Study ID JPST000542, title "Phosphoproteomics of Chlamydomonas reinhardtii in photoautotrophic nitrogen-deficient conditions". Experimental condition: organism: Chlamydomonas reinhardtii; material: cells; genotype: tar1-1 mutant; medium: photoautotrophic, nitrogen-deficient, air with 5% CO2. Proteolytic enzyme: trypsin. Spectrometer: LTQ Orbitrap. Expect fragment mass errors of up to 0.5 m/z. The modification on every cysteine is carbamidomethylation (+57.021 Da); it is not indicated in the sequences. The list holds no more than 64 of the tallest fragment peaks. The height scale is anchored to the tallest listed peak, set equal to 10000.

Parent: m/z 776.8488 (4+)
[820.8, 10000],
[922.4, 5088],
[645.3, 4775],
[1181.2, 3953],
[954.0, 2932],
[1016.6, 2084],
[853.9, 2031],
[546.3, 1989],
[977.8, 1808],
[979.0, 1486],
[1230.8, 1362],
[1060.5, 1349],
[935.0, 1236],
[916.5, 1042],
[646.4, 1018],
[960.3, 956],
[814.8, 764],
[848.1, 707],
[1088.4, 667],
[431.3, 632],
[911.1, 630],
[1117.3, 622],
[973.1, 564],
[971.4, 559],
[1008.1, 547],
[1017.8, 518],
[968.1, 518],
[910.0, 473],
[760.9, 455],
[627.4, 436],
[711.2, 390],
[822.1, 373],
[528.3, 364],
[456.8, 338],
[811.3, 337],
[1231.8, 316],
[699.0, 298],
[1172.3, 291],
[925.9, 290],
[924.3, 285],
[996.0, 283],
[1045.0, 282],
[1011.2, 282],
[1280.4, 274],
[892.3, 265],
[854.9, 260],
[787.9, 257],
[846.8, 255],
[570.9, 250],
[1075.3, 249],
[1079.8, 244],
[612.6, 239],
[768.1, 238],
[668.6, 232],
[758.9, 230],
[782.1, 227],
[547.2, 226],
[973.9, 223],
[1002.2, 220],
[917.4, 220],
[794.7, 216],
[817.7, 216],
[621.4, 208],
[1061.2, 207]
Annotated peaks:
y4+ 431.3
y5+ +D 546.3
y6+ +V 645.3
y27+++ 922.4
b19++ 960.3
b21++ +LG 1045.0
b22++ +S 1088.4
b24++ +GQ 1181.2
b25++ +V 1230.8
y6-H2O+ 627.4
b19-H3PO4++ 911.1
b21-H3PO4++ 996.0
y10+ or b20++ 1016.6
y5+ isotope 547.2
y6+ isotope 646.4
Top candidate: AVGLPSDADM(+15.99)GNS(+79.97)EVGHNALGSGQVVDQGAR
Confidence in the match: moderate
Next best: AVGLPS(+79.97)DADM(+15.99)GNSEVGHNALGSGQVVDQGAR [very low]
Same sequence; the site is what is uncertain.
Measured neutral mass: 3103.366 Da